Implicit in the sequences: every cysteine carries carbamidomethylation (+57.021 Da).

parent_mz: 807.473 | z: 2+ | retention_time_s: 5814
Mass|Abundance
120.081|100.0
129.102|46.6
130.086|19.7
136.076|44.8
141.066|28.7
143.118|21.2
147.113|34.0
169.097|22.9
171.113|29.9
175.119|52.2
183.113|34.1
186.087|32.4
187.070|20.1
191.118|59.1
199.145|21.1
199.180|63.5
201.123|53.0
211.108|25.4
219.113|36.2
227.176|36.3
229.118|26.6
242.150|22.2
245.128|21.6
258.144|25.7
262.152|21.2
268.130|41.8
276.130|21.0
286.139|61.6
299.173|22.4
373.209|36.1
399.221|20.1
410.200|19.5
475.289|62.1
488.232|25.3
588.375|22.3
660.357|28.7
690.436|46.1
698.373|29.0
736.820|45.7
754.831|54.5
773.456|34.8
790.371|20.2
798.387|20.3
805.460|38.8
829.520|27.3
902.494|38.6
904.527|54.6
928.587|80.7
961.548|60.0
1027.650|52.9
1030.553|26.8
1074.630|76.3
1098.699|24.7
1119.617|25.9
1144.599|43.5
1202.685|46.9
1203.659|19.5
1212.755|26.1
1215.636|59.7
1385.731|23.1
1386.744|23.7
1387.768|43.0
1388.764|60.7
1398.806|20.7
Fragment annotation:
120.081 → imm(F)
175.119 → y1
199.180 → a2
227.176 → b2
299.173 → internal IGQ
690.436 → y6
805.460 → y7
904.527 → y8
1074.630 → y10
1202.685 → y11
1387.768 → y13
1388.764 → y13 13C
Candidates, best first:
1. LIGQQGLVDGVFLVR	0.99
Chemical formula: C74H124N20O20 | Calculated monoisotopic mass: 1612.9301 Da | Bonds covered: 7 of 14 | Protein: Growth factor receptor-bound protein 7 (Grb7, Q03160) | Residues: 447-461 | Measured neutral mass: 1612.931 Da

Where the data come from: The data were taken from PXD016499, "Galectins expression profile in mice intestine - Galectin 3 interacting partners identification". The sample originates from Mus musculus. The study asks whether glycolipid- and galectin-driven (GL-Lect) endocytosis operates in mouse intestinal enterocytes. Galectins in jejunum enterocyte lysates were enriched with lactose beads and identified by MS. His-tagged galectin-3 bound to jejunum (versus PBS alone) was pulled down with Ni-NTA to identify its binding partners. The sample: strain: C57BL/6; material: jejunum enterocytes. The peptides result from digestion with trypsin. Tandem mass spectra were obtained by HCD.